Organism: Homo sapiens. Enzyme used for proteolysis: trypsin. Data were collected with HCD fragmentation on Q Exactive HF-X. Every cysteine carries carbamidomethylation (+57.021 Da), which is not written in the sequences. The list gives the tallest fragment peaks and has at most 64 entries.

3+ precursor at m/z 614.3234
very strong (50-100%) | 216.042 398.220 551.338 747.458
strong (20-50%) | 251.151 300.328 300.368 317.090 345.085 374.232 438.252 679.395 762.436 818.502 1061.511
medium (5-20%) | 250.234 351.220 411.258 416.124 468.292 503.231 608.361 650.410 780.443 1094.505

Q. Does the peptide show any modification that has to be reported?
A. Yes. On the peptide: phosphorylation on Y8 and a SILAC label on K16.

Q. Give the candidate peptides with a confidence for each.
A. IHFPLATY(ph)APVISAEK(+4) 90%; IHFPLAT(ph)YAPVISAEK(+4) 10%
Localization is not certain.

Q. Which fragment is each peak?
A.
imm(Y(ph)) 216.042
y7 747.458
y5 551.338
b3 398.220
y4 438.252
b7-H2O 762.436
b2 251.151
internal TY(ph) 345.085
y7++ 374.232
b6 679.395
y8 818.502
internal TY(ph)-CO 317.090
y6 650.410
b5 608.361
b9 1094.505
internal ATY(ph) 416.124
b7 780.443
y3 351.220
b8-H2O++ 503.231

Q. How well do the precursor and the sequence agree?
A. Theoretical m/z 614.3231; mass error +0.5 ppm.

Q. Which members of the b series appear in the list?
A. b2, b3, b5, b6, b7 and b9.

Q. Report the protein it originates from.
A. Tubulin alpha-1A chain (TUBA1A, Q71U36), residues 265 to 280; it is shared, with other genes numbering 5.

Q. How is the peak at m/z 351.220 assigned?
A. m/z 351.220 represents y3, namely the last 3 residues (AEK), charge 1+.